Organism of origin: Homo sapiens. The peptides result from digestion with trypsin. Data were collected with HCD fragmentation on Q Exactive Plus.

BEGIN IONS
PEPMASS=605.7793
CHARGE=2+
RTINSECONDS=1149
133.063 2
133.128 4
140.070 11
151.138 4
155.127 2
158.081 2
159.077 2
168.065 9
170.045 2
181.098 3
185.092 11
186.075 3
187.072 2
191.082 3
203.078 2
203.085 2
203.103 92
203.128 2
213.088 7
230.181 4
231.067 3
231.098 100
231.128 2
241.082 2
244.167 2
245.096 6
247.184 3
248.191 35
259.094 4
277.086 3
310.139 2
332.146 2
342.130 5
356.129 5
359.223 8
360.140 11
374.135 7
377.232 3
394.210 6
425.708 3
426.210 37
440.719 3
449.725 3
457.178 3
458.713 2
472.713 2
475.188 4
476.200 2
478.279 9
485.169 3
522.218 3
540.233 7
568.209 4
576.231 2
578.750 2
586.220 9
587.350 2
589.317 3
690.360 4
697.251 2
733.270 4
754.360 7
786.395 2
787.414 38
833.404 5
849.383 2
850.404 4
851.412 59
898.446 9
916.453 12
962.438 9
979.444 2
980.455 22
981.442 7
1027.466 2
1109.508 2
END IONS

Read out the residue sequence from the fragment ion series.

The uncharged mass of the precursor at m/z 605.7793 (2+) is 1209.544 Da.

Series: y; read from: C-terminus; start: water plus a proton (19.018):
y1 151.138: +132.120 = K(+4.03)
y2 248.191: +97.053 = P
y3 377.232: +129.041 = E
y4 478.279: +101.047 = T
y6 754.360: +276.081 = a gap, perhaps E + M(+15.99)
y7 851.412: +97.052 = P
y8 980.455: +129.043 = E
Delta mass, final y ion to intact peptide (MH+): 230.10 = a gap, perhaps E + T, or M + V

b series, reading in from the N-terminus, initial value a proton (1.007):
b2 231.098: +230.091 = a gap, perhaps E + T, or M + V
b3 360.140: +129.042 = E
b 733.270: +373.130 = a stretch of undetermined residues

Sequence with mass gaps: [230.091 Da]EP[276.081 Da]TEPK(+4.03).

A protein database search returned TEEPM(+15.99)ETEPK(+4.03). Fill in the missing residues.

The gap of 230.091 is TE, calculated 230.090.
The gap of 276.081 is M(+15.99)E, calculated 276.078.
The peptide's calculated mass is 1209.537 Da.

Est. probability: 99%
Peak labels: 231.098 (b(2)) | 203.103 (a(2)) | 851.412 (y(7)) | 787.414 (y(7)-CH4SO) | 426.210 (y(7)++) | 248.191 (y(2)) | 980.455 (y(8)) | 916.453 (y(8)-CH4SO) | 360.140 (b(3)) | 478.279 (y(4)) | 962.438 (y(8)-H2O) | 586.220 (b(5)-H2O) | 359.223 (y(3)-H2O) | 213.088 (b(2)-H2O) | 540.233 (b(5)-CH4SO) | 754.360 (y(6)) | 394.210 (y(7)-CH4SO++) | 245.096 (int PM(+15.99)) | 342.130 (b(3)-H2O) | 833.404 (y(7)-H2O) | 259.094 (int EE) | 133.128 (y(1)-H2O) | 230.181 (y(2)-H2O) | 690.360 (y(6)-CH4SO) | 151.138 (y(1)) | 475.188 (int PM(+15.99)ET) | 733.270 (b(6)) | 589.317 (y(5)-H2O) | 277.086 (int M(+15.99)E) | 377.232 (y(3)) | 332.146 (a(3)) | 241.082 (int EE-H2O)